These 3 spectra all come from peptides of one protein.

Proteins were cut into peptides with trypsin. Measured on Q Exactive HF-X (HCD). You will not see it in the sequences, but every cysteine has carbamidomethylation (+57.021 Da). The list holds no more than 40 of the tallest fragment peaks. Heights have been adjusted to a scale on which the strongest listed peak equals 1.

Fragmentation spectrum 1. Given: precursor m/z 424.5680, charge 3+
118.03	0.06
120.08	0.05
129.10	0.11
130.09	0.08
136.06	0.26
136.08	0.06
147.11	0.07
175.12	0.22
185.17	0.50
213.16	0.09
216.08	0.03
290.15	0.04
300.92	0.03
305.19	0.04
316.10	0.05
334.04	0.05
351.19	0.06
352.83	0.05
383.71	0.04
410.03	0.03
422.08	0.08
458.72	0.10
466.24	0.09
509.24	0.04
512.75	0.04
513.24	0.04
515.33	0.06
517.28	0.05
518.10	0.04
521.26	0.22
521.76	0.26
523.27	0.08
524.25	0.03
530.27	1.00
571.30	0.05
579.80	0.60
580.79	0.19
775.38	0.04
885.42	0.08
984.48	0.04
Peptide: LVQREENLDR
Probability correct: 99%
Could also be: none found
Labelled peaks:
m/z 175.12: y1
m/z 185.17: a2
m/z 213.16: b2
m/z 290.15: y2
m/z 466.24: y7(2+)
m/z 517.28: y4
m/z 521.26: y8-18(2+)
m/z 521.76: y8-17(2+)
m/z 530.27: y8(2+)
m/z 571.30: y9-17(2+)
m/z 579.80: y9(2+)

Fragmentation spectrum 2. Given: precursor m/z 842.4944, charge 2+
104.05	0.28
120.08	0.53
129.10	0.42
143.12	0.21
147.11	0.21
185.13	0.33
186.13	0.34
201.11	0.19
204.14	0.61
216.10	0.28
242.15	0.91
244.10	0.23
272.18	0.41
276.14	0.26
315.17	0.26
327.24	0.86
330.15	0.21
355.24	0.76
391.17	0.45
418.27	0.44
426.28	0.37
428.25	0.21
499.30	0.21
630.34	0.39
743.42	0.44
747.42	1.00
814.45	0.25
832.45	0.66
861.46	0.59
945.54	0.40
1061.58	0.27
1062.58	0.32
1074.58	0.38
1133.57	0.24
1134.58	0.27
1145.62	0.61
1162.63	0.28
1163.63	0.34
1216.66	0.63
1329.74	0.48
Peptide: LAGILAAELGEDVTLAK
Probability correct: 99%
Could also be: none found
Labelled peaks:
m/z 129.10: y1-18
m/z 147.11: y1
m/z 185.13: b2
m/z 242.15: b3
m/z 327.24: a4
m/z 355.24: b4
m/z 832.45: y8
m/z 945.54: y9
m/z 1074.58: y10
m/z 1145.62: y11
m/z 1216.66: y12
m/z 1329.74: y13

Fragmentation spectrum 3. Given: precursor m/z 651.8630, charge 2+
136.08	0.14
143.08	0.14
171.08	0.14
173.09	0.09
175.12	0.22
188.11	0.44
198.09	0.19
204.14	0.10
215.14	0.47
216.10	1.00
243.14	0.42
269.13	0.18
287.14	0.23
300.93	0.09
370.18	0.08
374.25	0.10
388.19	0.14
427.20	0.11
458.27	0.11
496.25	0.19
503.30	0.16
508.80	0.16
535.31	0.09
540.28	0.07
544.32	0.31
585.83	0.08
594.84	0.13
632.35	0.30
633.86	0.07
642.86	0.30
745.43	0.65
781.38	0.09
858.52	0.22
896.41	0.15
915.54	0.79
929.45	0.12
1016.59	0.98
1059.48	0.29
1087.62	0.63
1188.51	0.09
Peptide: NTATGILEEAKR
Probability correct: 99%
Could also be: none found
Labelled peaks:
m/z 173.09: int TA
m/z 175.12: y1
m/z 188.11: a2
m/z 198.09: b2-18
m/z 216.10: b2
m/z 269.13: b3-18
m/z 287.14: b3
m/z 370.18: b4-18
m/z 374.25: y3
m/z 388.19: b4
m/z 427.20: b5-18
m/z 458.27: y8(2+)
m/z 503.30: y4
m/z 508.80: y9(2+)
m/z 535.31: y10-18(2+)
m/z 540.28: b6-18
m/z 544.32: y10(2+)
m/z 585.83: y11-18(2+)
m/z 594.84: y11(2+)
m/z 632.35: y5
m/z 642.86: p-18(2+)
m/z 745.43: y6
m/z 858.52: y7
m/z 915.54: y8
m/z 1016.59: y9
m/z 1087.62: y10
Further peaks fit a co-eluting peptide: IEYDEGVYEGK (2+), giving y2 204.14, b2 243.14, y4 496.25, y7 781.38, y8 896.41, y9 1059.48

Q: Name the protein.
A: Ribonuclease Y (rny, A0AAW9JNU4, Carnobacterium maltaromaticum).

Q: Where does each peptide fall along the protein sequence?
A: NTATGILEEAKR (36-47), LVQREENLDR (89-98), LAGILAAELGEDVTLAK (344-360).

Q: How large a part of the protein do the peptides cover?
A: 8%, that is 39 of 518 residues.